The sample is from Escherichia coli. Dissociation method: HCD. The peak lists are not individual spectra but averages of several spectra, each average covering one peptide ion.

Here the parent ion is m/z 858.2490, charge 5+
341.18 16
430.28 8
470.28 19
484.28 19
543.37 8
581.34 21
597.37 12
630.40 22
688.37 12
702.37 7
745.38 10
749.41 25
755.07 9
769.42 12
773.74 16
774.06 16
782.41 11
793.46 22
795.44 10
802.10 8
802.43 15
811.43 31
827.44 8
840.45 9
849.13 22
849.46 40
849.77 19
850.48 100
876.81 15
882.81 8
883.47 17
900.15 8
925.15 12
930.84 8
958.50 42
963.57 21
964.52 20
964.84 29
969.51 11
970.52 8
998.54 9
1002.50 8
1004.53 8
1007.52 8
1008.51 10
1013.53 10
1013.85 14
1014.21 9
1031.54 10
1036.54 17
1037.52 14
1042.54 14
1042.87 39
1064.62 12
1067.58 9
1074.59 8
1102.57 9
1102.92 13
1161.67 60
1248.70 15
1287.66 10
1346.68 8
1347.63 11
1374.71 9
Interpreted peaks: 430.28: y4; 543.37: y5 +I; 630.40: y6 +S; 793.46: y7 +Y; 850.48: y8 +G; 963.57: y9 +L; 1064.62: y10 +T; 1161.67: y11 +P; 581.34: y11++; 1248.70: y12 +S; 1002.50: y29+++; 849.46: b15++; 1067.58: b19++; 755.07: b20+++ +E; 774.06: b21+++ +G; 964.84: b27+++; 1013.85: b28+++ +F; 1042.87: b29+++ +S; 1004.53: y20-NH3++; 840.45: b15-H2O++
Proposed peptide: GVLRN[Deamidated]ELPVRFTDAQGNQHEGIITSGTFSPTLGYSIALAR
How sure: 0.60
Next best: GVLRNELPVRFTDAQGN[Deamidated]QHEGIITSGTFSPTLGYSIALAR (0.30)
Species: Escherichia coli